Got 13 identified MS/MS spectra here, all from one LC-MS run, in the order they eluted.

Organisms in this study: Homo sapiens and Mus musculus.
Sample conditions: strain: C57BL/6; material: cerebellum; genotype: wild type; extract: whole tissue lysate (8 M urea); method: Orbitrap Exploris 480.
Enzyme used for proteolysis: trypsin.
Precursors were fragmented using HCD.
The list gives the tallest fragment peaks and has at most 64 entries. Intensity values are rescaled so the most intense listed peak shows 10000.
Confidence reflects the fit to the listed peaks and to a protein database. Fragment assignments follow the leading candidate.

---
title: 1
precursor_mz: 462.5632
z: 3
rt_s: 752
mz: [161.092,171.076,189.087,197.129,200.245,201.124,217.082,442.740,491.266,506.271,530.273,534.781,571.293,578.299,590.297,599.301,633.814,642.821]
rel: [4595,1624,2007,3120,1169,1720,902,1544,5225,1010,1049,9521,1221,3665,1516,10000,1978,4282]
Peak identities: [(161.092, "a2"), (171.076, "b2-H2O"), (189.087, "b2"), (217.082, "int SE"), (442.740, "y9 2+"), (491.266, "y10 2+"), (534.781, "y11 2+"), (590.297, "y12-H2O 2+"), (599.301, "y12 2+"), (633.814, "y13-H2O 2+"), (642.821, "y13 2+")]
Candidates, best first:
1. TSESPARGPSGSPR | 90%
Modifications: none | Neutral mass: 1384.668 Da | Order taken from the database: A6-R14

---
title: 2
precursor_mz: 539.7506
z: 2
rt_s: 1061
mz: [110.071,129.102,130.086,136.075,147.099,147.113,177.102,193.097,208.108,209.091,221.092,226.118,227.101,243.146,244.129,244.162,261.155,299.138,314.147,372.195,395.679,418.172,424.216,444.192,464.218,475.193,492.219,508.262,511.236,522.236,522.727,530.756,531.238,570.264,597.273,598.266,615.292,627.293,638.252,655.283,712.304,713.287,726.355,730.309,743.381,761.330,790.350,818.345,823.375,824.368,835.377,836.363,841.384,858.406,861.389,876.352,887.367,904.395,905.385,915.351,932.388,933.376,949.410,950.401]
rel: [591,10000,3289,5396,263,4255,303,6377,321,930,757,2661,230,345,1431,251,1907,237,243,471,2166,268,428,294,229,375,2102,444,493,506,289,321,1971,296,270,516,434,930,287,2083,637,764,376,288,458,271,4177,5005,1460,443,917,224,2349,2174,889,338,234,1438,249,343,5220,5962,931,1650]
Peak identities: [(129.102, "y1-H2O"), (130.086, "y1-NH3"), (136.075, "imm Y"), (147.113, "y1"), (193.097, "a2"), (221.092, "b2"), (243.146, "y2-H2O"), (244.129, "y2-NH3"), (261.155, "y2"), (372.195, "y5 2+"), (424.216, "y3"), (475.193, "b4-NH3"), (492.219, "b4"), (511.236, "y7 2+"), (531.238, "prec-NH3 2+"), (597.273, "int RYYN"), (638.252, "b5-NH3"), (655.283, "b5"), (726.355, "y5-NH3"), (743.381, "y5"), (790.350, "a6"), (818.345, "b6"), (841.384, "y6-NH3"), (858.406, "y6"), (904.395, "a7"), (932.388, "b7")]
Candidates, best first:
1. GYDRYYNK | 99%
Modifications: none | Neutral mass: 1077.487 Da | Order taken from the database: none

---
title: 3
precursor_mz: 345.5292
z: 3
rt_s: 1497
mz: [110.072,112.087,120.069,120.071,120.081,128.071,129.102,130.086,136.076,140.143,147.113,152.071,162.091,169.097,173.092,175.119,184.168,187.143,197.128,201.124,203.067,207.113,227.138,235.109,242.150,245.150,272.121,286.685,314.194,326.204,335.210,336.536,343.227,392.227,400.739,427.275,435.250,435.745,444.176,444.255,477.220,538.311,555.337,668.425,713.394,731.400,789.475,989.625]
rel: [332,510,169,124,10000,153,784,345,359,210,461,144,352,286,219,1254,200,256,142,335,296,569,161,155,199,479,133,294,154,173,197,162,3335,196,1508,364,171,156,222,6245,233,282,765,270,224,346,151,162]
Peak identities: [(112.087, "imm R-NH3"), (120.081, "imm F"), (175.119, "y1"), (203.067, "int SD"), (207.113, "a2"), (235.109, "b2"), (242.150, "int IQ"), (286.685, "y4 2+"), (314.194, "y2-NH3"), (343.227, "y5 2+"), (392.227, "y6-NH3 2+"), (400.739, "y6 2+"), (427.275, "y3-NH3"), (435.250, "y7-H2O 2+"), (435.745, "y7-NH3 2+"), (444.255, "y7 2+"), (555.337, "y4-NH3"), (668.425, "y5-NH3")]
Candidates, best first:
1. FSDIQIRR | 99%
Modifications: none | Neutral mass: 1033.566 Da | Order taken from the database: Q5-R7

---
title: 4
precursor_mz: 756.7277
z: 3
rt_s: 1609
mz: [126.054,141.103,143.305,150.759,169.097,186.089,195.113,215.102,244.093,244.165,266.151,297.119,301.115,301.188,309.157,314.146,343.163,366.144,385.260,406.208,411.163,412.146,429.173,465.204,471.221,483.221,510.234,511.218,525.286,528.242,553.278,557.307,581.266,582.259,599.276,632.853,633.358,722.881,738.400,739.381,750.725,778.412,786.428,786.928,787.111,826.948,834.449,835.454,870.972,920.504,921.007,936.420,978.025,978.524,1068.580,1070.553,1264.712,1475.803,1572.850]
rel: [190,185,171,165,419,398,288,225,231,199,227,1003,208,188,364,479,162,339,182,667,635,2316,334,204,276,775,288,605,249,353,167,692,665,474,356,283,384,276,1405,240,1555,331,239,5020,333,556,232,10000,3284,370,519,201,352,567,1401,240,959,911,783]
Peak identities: [(141.103, "int AP-CO"), (169.097, "int AP"), (186.089, "b2"), (195.113, "int PP"), (215.102, "int DV"), (244.093, "int QD"), (244.165, "y2"), (266.151, "int APP"), (297.119, "b3-NH3"), (301.115, "int GQD"), (301.188, "y3"), (309.157, "int PPN"), (314.146, "b3"), (343.163, "int QDV"), (406.208, "int PPPN"), (411.163, "b4-H2O"), (412.146, "b4-NH3"), (429.173, "b4"), (510.234, "b5-H2O"), (511.218, "b5-NH3"), (528.242, "b5"), (581.266, "b6-H2O"), (599.276, "b6"), (632.853, "y12 2+"), (633.358, "y12 2+ isotope"), (738.400, "y14 2+"), (750.725, "prec-H2O 3+"), (778.412, "y15-NH3 2+"), (786.928, "y15 2+"), (826.948, "y16-NH3 2+"), (835.454, "y16 2+"), (870.972, "y17 2+"), (920.504, "y18 2+"), (921.007, "y18 2+ isotope"), (978.025, "y19 2+"), (978.524, "y19 2+ isotope"), (1068.580, "y10"), (1070.553, "y21 2+"), (1264.712, "y12"), (1475.803, "y14"), (1572.850, "y15")]
Candidates, best first:
1. QGQDVAPPPNPVPQRTSPTGPK | 99%
Modifications: none | Neutral mass: 2267.161 Da | Order taken from the database: P9-N10, P11-V12, P13-T19, P21-K22

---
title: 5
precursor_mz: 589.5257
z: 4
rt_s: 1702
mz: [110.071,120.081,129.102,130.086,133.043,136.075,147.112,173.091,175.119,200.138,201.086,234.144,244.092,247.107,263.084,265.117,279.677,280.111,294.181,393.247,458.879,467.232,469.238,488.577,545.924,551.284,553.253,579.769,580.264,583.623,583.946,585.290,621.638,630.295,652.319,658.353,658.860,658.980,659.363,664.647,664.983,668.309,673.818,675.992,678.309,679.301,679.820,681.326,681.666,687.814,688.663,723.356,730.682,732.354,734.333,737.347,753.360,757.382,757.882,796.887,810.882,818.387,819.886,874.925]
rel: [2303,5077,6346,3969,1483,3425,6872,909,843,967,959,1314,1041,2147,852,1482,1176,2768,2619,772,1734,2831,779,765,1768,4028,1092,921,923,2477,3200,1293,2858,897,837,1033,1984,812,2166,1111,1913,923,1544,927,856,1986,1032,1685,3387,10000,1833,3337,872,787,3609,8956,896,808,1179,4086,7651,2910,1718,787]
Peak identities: [(120.081, "imm F"), (129.102, "y1-H2O"), (130.086, "y1-NH3"), (136.075, "imm Y"), (147.112, "y1"), (265.117, "a2"), (469.238, "y7 2+"), (488.577, "y12 3+"), (545.924, "y14 3+"), (553.253, "b10 2+"), (583.623, "y15 3+"), (621.638, "y16 3+"), (664.647, "y17 3+"), (664.983, "y17 3+ isotope"), (723.356, "y12-H2O 2+"), (732.354, "y12 2+"), (818.387, "y14 2+"), (874.925, "y15 2+")]
Candidates, best first:
1. EYAENIGDGRSPEFRETEQK | 90%
Modifications: none | Neutral mass: 2354.074 Da | Order taken from the database: E1-A3, G7-D8, G9-R10, S11-E13, F14-Q19

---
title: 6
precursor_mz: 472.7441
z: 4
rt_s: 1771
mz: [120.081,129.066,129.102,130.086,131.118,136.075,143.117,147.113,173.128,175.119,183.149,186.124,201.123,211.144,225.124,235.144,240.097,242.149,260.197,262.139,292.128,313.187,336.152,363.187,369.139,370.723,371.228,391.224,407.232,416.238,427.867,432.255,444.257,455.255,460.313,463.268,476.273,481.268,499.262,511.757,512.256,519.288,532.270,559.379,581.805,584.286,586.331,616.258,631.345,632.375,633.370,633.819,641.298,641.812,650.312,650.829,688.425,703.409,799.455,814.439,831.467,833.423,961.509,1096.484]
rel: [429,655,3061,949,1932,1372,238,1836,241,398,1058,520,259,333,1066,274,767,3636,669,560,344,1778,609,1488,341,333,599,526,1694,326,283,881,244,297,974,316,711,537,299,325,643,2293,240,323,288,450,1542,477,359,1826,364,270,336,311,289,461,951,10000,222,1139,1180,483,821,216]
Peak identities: [(129.102, "y1-H2O"), (130.086, "y1-NH3"), (147.113, "y1"), (186.124, "b2"), (262.139, "y2"), (363.187, "y3"), (391.224, "y10 3+"), (476.273, "y4"), (481.268, "y8 2+"), (586.331, "y10 2+"), (616.258, "b6"), (641.298, "b12-H2O 2+"), (650.312, "b12 2+"), (833.423, "y7")]
Candidates, best first:
1. GKEDEGTPIKEDIITDK | 99%
Modifications: none | Neutral mass: 1886.947 Da | Order taken from the database: G1-K2, E3-G6, P8-I9, E11-D12

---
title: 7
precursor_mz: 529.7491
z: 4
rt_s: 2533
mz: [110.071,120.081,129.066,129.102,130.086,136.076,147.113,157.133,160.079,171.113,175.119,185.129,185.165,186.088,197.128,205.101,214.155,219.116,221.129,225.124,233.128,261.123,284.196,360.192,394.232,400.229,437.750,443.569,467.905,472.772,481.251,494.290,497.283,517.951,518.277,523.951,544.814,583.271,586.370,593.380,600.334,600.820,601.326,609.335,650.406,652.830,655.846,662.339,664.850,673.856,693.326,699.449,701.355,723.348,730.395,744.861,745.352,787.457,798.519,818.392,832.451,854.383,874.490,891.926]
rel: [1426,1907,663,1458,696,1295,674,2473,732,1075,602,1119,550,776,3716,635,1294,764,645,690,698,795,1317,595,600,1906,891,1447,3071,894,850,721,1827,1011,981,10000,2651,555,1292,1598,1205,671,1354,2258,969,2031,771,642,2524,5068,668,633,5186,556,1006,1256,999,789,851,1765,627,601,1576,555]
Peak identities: [(110.071, "imm H"), (120.081, "imm F"), (129.102, "y1-H2O"), (130.086, "y1-NH3"), (147.113, "y1"), (205.101, "a2"), (467.905, "y10 3+"), (701.355, "y10 2+"), (744.861, "y11 2+"), (818.392, "y12 2+"), (891.926, "y13 2+")]
Candidates, best first:
1. MTTFFSHNFNEDRWRK | 90%
Modifications: none | Neutral mass: 2114.967 Da | Order taken from the database: M1-T3, H7-R15

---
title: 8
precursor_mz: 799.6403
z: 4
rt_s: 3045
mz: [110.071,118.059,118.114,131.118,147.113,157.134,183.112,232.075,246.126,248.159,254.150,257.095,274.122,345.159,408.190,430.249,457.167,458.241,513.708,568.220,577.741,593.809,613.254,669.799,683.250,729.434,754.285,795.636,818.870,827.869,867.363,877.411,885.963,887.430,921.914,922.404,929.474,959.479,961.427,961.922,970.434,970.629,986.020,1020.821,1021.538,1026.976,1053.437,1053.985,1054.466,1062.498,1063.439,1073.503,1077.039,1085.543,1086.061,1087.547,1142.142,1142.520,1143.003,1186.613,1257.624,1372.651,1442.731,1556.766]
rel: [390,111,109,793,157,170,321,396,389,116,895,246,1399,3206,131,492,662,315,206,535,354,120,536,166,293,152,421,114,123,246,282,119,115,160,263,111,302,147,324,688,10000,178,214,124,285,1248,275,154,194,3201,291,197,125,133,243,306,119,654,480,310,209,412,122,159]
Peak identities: [(110.071, "imm H"), (147.113, "y1"), (457.167, "b7 2+"), (513.708, "b8 2+"), (577.741, "b9 2+"), (593.809, "y10 2+"), (613.254, "b10 2+"), (669.799, "b11 2+"), (729.434, "y6"), (818.870, "b14-H2O 2+"), (827.869, "b14 2+"), (877.411, "b15 2+"), (885.963, "y15 2+"), (929.474, "y16 2+"), (959.479, "y8"), (986.020, "y17 2+"), (1021.538, "y18 2+"), (1077.039, "y19-NH3 2+"), (1085.543, "y19 2+"), (1087.547, "y9"), (1186.613, "y10"), (1442.731, "y12")]
Candidates, best first:
1. HC(+57.02)AYEHDIQALSTQVQQVQDDGQRLQK | 90%
Modifications: carbamidomethylation on C2 | Neutral mass: 3194.532 Da | Order taken from the database: H1-D7, T13-Q14, G22-Q26
Further peaks fit a co-eluting peptide: LC(+57.02)AIPNLRENYGELADC(+57.02)C(+57.02)TK [z=3] - y2 248.159, b2 274.122, b3 345.159, y3 408.190, b4 458.241, y4 568.220, y5 683.250, y6 754.285, y9 1053.437

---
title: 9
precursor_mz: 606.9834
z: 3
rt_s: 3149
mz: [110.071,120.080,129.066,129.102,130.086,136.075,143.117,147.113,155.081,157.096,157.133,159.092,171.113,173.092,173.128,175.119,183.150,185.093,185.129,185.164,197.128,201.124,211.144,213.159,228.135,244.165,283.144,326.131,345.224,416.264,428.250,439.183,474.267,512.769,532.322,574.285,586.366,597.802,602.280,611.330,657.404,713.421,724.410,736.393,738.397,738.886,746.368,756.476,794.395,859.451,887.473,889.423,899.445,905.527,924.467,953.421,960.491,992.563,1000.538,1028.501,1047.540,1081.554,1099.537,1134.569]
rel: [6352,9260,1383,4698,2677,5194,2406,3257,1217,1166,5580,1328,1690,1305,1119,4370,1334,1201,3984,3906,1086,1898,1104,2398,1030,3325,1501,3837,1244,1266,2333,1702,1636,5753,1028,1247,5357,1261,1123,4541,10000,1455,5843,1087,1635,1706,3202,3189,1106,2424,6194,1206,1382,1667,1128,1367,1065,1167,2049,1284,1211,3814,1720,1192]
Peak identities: [(129.066, "b2"), (129.102, "y1-H2O"), (130.086, "y1-NH3"), (147.113, "y1"), (738.886, "y14 2+"), (746.368, "y6"), (859.451, "b10"), (960.491, "b11"), (1047.540, "y9"), (1134.569, "y10")]
Candidates, best first:
1. AGITSALASSTLNNEELK | 90%
Modifications: none | Neutral mass: 1817.928 Da | Order taken from the database: A1-G2, I3-T4, S5-A8, N13-L17

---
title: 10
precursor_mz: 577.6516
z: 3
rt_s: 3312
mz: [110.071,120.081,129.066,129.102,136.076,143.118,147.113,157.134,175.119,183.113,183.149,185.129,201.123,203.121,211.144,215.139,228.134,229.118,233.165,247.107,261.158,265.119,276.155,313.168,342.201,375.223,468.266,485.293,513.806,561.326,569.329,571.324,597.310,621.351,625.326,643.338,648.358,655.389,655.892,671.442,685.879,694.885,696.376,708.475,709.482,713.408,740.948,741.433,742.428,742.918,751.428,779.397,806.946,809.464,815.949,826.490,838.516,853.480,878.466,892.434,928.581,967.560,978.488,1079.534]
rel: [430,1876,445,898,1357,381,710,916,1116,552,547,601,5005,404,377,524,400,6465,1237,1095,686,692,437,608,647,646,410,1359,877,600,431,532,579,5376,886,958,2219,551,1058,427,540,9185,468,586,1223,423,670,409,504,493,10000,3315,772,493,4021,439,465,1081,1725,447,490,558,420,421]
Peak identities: [(129.102, "y1-H2O"), (147.113, "y1"), (276.155, "y2"), (375.223, "y3"), (561.326, "y5"), (625.326, "b6-H2O"), (643.338, "b6"), (648.358, "y6"), (779.397, "y7"), (853.480, "b8"), (878.466, "y8")]
Candidates, best first:
1. VSLQQSPLVMSSVVEK | 90%
Modifications: none | Neutral mass: 1729.933 Da | Order taken from the database: V1-S6, P7-L8, S12-V13

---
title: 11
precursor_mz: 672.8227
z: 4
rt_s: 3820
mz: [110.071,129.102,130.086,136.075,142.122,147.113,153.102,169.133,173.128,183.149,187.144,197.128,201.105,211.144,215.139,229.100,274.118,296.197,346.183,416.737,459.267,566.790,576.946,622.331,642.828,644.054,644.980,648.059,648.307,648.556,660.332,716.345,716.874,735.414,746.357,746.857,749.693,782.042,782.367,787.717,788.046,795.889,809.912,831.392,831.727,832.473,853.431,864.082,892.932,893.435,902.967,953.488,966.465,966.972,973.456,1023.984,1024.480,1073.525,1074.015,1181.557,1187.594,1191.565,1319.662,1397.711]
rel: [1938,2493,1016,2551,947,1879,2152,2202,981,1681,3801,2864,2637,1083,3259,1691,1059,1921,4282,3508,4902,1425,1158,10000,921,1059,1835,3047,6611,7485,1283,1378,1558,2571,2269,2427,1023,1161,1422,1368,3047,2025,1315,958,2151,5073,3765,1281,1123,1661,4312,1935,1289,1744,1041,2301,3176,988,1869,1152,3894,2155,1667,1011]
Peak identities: [(110.071, "imm H"), (129.102, "y1-H2O"), (130.086, "y1-NH3"), (147.113, "y1"), (169.133, "a2"), (197.128, "b2"), (566.790, "y9 2+"), (648.059, "y22 4+"), (648.307, "y22 4+ isotope"), (648.556, "y22 4+ 2nd isotope"), (746.357, "y12 2+"), (746.857, "y12 2+ isotope"), (749.693, "y19 3+"), (795.889, "y13 2+"), (831.392, "y21 3+"), (831.727, "y21 3+ isotope"), (892.932, "y15 2+"), (893.435, "y15 2+ isotope"), (966.465, "y16 2+"), (966.972, "y16 2+ isotope"), (1023.984, "y17 2+"), (1024.480, "y17 2+ isotope")]
Candidates, best first:
1. VPMNTVDFGHVTEEWRDLQSAEK | 99%
Modifications: none | Neutral mass: 2687.262 Da | Order taken from the database: M3-N4, T5-V6, G9-H10, T12-E14, W15-E22
Further peaks fit a co-eluting peptide: LTVSWLKDDEPLYIGNR [z=3] - b2 215.139, y3 346.183, y4 459.267, y5 622.331, y6 735.414, y7 832.473, b10 1187.594, y10 1191.565, y11 1319.662

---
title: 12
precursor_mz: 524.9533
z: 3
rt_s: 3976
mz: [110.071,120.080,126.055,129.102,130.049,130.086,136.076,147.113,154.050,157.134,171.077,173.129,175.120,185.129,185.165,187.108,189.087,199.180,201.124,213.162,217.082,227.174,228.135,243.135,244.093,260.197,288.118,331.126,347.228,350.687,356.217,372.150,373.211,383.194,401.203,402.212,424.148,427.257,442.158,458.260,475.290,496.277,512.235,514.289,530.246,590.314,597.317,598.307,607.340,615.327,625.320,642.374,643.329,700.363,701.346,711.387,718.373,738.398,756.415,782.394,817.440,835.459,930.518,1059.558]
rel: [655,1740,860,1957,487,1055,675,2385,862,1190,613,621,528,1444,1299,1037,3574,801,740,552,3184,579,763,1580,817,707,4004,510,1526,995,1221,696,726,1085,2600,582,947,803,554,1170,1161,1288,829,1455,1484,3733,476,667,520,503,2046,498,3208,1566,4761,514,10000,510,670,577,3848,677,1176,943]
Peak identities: [(129.102, "y1-H2O"), (130.086, "y1-NH3"), (147.113, "y1"), (157.134, "int AL-CO"), (173.129, "int SL-CO"), (185.129, "int AL"), (189.087, "a2"), (199.180, "int LL-CO"), (201.124, "int SL"), (217.082, "b2"), (227.174, "int LL"), (228.135, "int VQ"), (243.135, "int LE"), (244.093, "int QD"), (260.197, "y2"), (288.118, "b3"), (331.126, "int DQS"), (347.228, "y3"), (350.687, "y6-H2O 2+"), (356.217, "int LLE"), (372.150, "int QDQ"), (373.211, "a4"), (383.194, "b4-H2O"), (401.203, "b4"), (427.257, "int EALL"), (458.260, "y4-NH3"), (475.290, "y4"), (496.277, "b5-H2O"), (514.289, "b5"), (590.314, "y5"), (625.320, "b6-H2O"), (643.329, "b6"), (700.363, "y6-H2O"), (701.346, "y6-NH3"), (718.373, "y6"), (738.398, "b7-H2O"), (756.415, "b7"), (817.440, "y7"), (930.518, "y8"), (1059.558, "y9")]
Candidates, best first:
1. SEALLELVQDQSLK | 99%
Modifications: none | Neutral mass: 1571.838 Da | Order taken from the database: S1-E2

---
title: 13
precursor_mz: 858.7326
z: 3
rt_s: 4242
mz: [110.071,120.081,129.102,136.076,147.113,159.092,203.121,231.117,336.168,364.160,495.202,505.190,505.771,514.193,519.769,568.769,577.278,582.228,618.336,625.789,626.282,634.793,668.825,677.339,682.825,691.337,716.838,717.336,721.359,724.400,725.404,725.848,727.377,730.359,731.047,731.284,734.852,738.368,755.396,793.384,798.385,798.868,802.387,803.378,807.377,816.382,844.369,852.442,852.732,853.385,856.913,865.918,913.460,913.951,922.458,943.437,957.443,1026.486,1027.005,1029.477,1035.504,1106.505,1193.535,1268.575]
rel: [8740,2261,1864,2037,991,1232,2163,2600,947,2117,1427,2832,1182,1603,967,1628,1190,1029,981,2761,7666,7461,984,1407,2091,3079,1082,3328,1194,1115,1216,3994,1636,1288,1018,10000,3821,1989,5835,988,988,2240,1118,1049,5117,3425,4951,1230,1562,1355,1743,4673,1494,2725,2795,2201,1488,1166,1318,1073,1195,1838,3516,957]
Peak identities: [(110.071, "imm H"), (136.076, "imm Y"), (159.092, "imm W"), (364.160, "int PEH"), (495.202, "int PEHM"), (505.190, "y4"), (514.193, "int PWDD"), (519.769, "b8 2+"), (568.769, "b9-NH3 2+"), (577.278, "b9 2+"), (618.336, "b5"), (625.789, "b10-H2O 2+"), (626.282, "b10-NH3 2+"), (634.793, "b10 2+"), (682.825, "b11-NH3 2+"), (691.337, "b11 2+"), (725.848, "b12-H2O 2+"), (731.284, "y6"), (734.852, "b12 2+"), (738.368, "b6-NH3"), (755.396, "b6"), (807.377, "b13-H2O 2+"), (816.382, "b13 2+"), (844.369, "y7"), (852.442, "b7"), (852.732, "prec-H2O 3+"), (856.913, "b14-H2O 2+"), (865.918, "b14 2+"), (913.460, "b15-H2O 2+"), (913.951, "b15-NH3 2+"), (922.458, "b15 2+"), (943.437, "y8"), (1027.005, "b17-NH3 2+"), (1035.504, "b17 2+"), (1106.505, "y9"), (1193.535, "y10"), (1268.575, "b10")]
Candidates, best first:
1. QGLYRHPWDDISYVLPEHMSM | 99%
Modifications: none | Neutral mass: 2573.176 Da | Order taken from the database: Q1-R5, P16-E17, H18-M21